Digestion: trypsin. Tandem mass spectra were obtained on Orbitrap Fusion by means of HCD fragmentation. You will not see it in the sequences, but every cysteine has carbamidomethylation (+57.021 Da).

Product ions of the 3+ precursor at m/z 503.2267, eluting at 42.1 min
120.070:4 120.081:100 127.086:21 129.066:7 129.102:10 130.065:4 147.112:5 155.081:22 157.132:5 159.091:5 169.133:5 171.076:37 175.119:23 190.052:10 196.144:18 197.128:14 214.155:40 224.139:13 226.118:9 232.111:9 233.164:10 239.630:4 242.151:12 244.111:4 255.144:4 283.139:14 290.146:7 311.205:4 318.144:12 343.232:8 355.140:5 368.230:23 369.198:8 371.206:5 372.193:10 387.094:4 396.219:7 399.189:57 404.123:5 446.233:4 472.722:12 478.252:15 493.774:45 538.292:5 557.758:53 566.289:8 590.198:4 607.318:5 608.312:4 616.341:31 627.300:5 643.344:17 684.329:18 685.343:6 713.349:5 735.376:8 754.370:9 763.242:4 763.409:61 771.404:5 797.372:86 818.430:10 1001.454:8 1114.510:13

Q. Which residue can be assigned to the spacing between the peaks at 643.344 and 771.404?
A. Delta = 128.060; match: glutamine (Q) (residue mass 128.059).

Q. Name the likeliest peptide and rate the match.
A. QCDWFQGDQPVK
Certainty: 98%
Also possible: none close

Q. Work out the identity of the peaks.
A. y1 147.11, y3 343.23, y6 643.34, y7 771.40, b3 404.12, b4 590.20, y1-H2O 129.10, y7-NH3 754.37, b3-NH3 387.09, immonium F 120.08, immonium W 159.09

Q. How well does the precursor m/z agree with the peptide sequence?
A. We calculate m/z 503.2260, so the error is +1.4 ppm.

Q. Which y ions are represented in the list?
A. y1, y3, y6 and y7.

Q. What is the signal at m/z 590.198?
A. The ion at m/z 590.198 is b4, corresponding to the first 4 residues (QCDW), charge 1+.